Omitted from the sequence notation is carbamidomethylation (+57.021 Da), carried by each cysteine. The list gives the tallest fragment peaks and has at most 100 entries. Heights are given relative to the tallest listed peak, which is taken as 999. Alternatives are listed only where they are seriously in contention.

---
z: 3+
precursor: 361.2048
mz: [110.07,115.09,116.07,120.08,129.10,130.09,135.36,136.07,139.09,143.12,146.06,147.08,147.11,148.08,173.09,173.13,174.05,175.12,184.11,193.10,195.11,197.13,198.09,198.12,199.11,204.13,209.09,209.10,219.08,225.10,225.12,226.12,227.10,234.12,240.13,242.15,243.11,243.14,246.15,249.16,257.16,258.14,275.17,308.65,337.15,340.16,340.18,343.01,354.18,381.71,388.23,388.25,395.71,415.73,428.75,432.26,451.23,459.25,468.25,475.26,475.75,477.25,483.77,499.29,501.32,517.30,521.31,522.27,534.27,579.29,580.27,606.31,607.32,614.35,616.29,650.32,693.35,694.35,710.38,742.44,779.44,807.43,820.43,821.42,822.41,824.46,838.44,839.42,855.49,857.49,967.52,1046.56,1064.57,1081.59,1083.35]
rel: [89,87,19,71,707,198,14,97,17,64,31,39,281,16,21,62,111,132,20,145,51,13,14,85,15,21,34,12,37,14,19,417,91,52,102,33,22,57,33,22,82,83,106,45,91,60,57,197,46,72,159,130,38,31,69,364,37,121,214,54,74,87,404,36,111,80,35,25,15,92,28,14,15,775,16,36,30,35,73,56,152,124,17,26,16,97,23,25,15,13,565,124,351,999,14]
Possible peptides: {"PQNKPELQK": "99%"}
Modified residues: none | Elemental formula: C47H80N14O15 | Precursor error: -0.2 ppm | Bond coverage: 7 of 8 | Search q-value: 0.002 | From protein: Protein FAM107B (Fam107b, Q3TGF2) | Peptide ends: one end was not made by the enzyme
Assigned peaks: {"129.10": "y1-H2O+", "130.09": "y1-NH3+", "147.11": "y1+", "198.12": "a2+", "209.09": "b2-NH3+", "226.12": "b2+", "257.16": "y2-H2O+", "258.14": "y2-NH3+", "275.17": "y2+", "340.16": "b3+", "340.18": "int PEL", "388.25": "y3+", "395.71": "b7-NH3++", "428.75": "y7++", "451.23": "b4-NH3+", "459.25": "b8-H2O++", "468.25": "b4+", "483.77": "y8-H2O++", "499.29": "y4-H2O+", "517.30": "y4+", "614.35": "y5+", "694.35": "b6+", "742.44": "y6+", "779.44": "a7+", "807.43": "b7+", "967.52": "y8-NH3+", "1081.59": "parent+"}

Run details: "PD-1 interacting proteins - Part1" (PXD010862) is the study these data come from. Sample from Mus musculus. The proteins underwent trypsin digestion. Acquisition was done on Orbitrap Fusion Lumos. Multiply charged fragments may be listed at their singly charged m/z, since the data were charge-deconvoluted.